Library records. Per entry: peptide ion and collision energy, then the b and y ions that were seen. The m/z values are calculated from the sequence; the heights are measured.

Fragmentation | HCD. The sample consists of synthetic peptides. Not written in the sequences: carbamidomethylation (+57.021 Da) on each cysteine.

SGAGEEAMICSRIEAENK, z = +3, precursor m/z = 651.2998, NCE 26
[145.06 185] b2
[147.11 161] y1
[216.10 209] b3
[261.16 65] y2
[273.12 57] b4
[402.16 71] b5
[461.24 61] y4
[531.20 44] b6
[553.77 128] y9²⁺
[610.31 131] y10²⁺
[675.83 330] y11²⁺
[703.36 48] y6
[711.35 652] y12²⁺
[775.87 811] y13²⁺
[840.39 310] y14²⁺
[868.90 999] y15²⁺
[904.42 231] y16²⁺
[932.93 60] y17²⁺

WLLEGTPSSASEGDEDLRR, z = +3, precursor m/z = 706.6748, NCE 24
[175.12 22] y1
[300.17 300] b2
[344.69 7] y5²⁺
[413.25 60] b3
[430.71 6] y7²⁺
[444.30 9] y3
[542.30 36] b4
[599.32 6] b5
[617.79 6] y11²⁺
[661.30 9] y12²⁺
[688.37 15] y5
[700.37 8] b6
[709.83 293] y13²⁺
[760.35 65] y14²⁺
[788.86 422] y15²⁺
[853.38 412] y16²⁺
[909.93 999] y17²⁺
[966.47 114] y18²⁺
[972.45 5] b18²⁺

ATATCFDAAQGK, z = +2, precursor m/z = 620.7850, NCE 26
[147.11 91] y1
[173.09 635] b2
[204.13 410] y2
[244.13 77] b3
[332.19 236] y3
[345.18 341] b4
[403.23 218] y4
[448.70 354] y8²⁺
[474.27 250] y5
[499.22 603] y9²⁺
[505.21 92] b5
[534.74 522] y10²⁺
[585.27 238] y11²⁺
[589.29 489] y6
[736.36 815] y7
[896.39 999] y8
[997.44 717] y9
[1037.44 46] b10
[1068.48 537] y10

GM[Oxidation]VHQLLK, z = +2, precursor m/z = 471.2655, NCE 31
[147.11 999] y1
[205.06 441] b2
[221.10 56] b4²⁺
[260.20 276] y2
[304.13 51] b3
[319.70 140] y5²⁺
[369.24 226] y6²⁺
[373.28 111] y3
[441.19 96] b4
[442.75 93] y7²⁺
[501.34 192] y4
[569.25 159] b5
[638.40 486] y5
[682.33 409] b6
[737.47 411] y6
[795.42 220] b7

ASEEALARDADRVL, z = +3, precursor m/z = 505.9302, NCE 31
[132.10 37] y1
[159.08 158] b2
[231.17 10] y2
[288.12 14] b3
[387.27 67] y3
[417.16 19] b4
[422.74 46] y7²⁺
[458.25 225] y8²⁺
[514.80 215] y9²⁺
[550.31 496] y10²⁺
[573.34 44] y5
[614.84 741] y11²⁺
[679.36 999] y12²⁺
[688.36 39] y6
[722.87 616] y13²⁺

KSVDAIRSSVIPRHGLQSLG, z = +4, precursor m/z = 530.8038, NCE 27
[189.12 136] y2
[276.16 28] y3
[430.23 22] b4
[470.61 18] b13³⁺
[472.76 24] b9²⁺
[516.30 23] b14³⁺
[522.30 69] b10²⁺
[535.31 42] b15³⁺
[564.33 26] y16³⁺
[573.00 157] b16³⁺
[578.84 29] b11²⁺
[602.67 16] y17³⁺
[615.69 473] b17³⁺
[635.69 49] y18³⁺
[644.70 999] b18³⁺
[664.70 102] y19³⁺
[859.00 53] b16²⁺
[903.50 19] y17²⁺

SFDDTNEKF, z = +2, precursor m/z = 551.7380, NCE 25
[166.09 86] y1
[235.11 309] b2
[294.18 66] y2
[350.13 88] b3
[423.22 22] y3
[465.16 32] b4
[508.22 58] y8²⁺
[537.27 41] y4
[566.21 11] b5
[638.31 84] y5
[753.34 185] y6
[809.29 44] b7
[868.37 999] y7
[937.39 19] b8
[1015.44 29] y8

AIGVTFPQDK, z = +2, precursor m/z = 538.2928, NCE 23
[147.11 10] y1
[185.13 387] b2
[242.15 154] b3
[262.14 15] y2
[341.22 200] b4
[368.19 17] y6²⁺
[390.20 5] y3
[417.72 11] y7²⁺
[442.27 57] b5
[446.23 42] y8²⁺
[487.25 189] y4
[502.77 63] y9²⁺
[589.33 33] b6
[634.32 167] y5
[735.37 653] y6
[814.45 7] b8
[834.44 64] y7
[891.46 999] y8
[929.47 7] b9
[1004.54 3] y9

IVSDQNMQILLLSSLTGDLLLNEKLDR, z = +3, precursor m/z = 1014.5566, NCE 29
[175.12 165] y1
[213.16 683] b2
[300.19 139] b3
[415.22 107] b4
[531.32 50] y4
[543.28 113] b5
[557.33 106] y9²⁺
[643.36 80] y11²⁺
[657.32 104] b6
[693.88 174] y12²⁺
[750.43 75] y13²⁺
[774.41 113] y6
[793.94 125] y14²⁺
[837.46 310] y15²⁺
[887.49 217] y7
[894.00 323] y16²⁺
[916.42 111] b8
[950.54 412] y17²⁺
[1007.08 628] y18²⁺
[1029.50 165] b9
[1063.63 401] y19²⁺
[1113.66 98] y9
[1127.65 487] y20²⁺
[1142.59 105] b10
[1193.17 373] y21²⁺
[1250.20 387] y22²⁺
[1255.67 84] b11
[1285.71 172] y11
[1314.23 152] y23²⁺
[1371.74 212] y24²⁺
[1386.76 191] y12
[1415.26 999] y25²⁺
[1673.91 126] y15
[1786.99 104] y16

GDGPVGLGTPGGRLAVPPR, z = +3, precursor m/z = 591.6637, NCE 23
[175.12 11] y1
[230.08 18] b3
[327.13 13] b4
[426.20 145] b5
[483.22 38] b6
[510.31 175] y10²⁺
[560.83 89] y11²⁺
[589.34 999] y12²⁺
[596.30 139] b7
[645.89 265] y13²⁺
[653.33 50] b8
[674.40 885] y14²⁺
[723.93 68] y15²⁺
[754.37 30] b9

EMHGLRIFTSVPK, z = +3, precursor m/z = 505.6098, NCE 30
[147.11 192] y1
[244.17 999] y2
[261.09 19] b2
[398.15 66] b3
[474.29 21] y8²⁺
[492.76 20] b8²⁺
[530.83 25] y9²⁺
[531.31 64] y5
[543.28 56] b9²⁺
[559.34 391] y10²⁺
[586.80 196] b10²⁺
[627.87 351] y11²⁺
[636.33 46] b11²⁺
[678.38 17] y6
[1172.59 55] b10

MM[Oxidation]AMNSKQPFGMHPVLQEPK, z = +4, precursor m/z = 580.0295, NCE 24
[147.11 76] y1
[187.11 23] y3²⁺
[244.17 256] y2
[279.08 194] b2
[350.12 105] b3
[405.74 334] y7²⁺
[460.58 192] y12³⁺
[469.70 113] b8²⁺
[474.27 53] y8²⁺
[481.16 51] b4
[503.22 73] b13³⁺
[545.96 36] y14³⁺
[568.30 179] y10²⁺
[574.97 66] y15³⁺
[614.35 83] y5
[641.83 113] y11²⁺
[656.67 109] y17³⁺
[680.34 895] y18³⁺
[682.24 40] b6
[690.36 999] y12²⁺
[691.98 47] b18³⁺
[724.34 40] b19³⁺
[729.36 520] y19³⁺
[754.39 153] y13²⁺
[810.33 73] b7
[810.47 193] y7
[818.44 35] y14²⁺
[938.39 31] b8
[972.95 33] b17²⁺

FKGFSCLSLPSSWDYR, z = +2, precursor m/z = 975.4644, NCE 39
[175.12 279] y1
[276.17 108] b2
[333.19 88] b3
[338.18 999] y2
[453.21 52] y3
[910.41 407] y7
[1023.49 84] y8
[1110.52 175] y9
[1223.61 100] y10
[1383.64 60] y11
[1470.67 113] y12
[1674.76 63] y14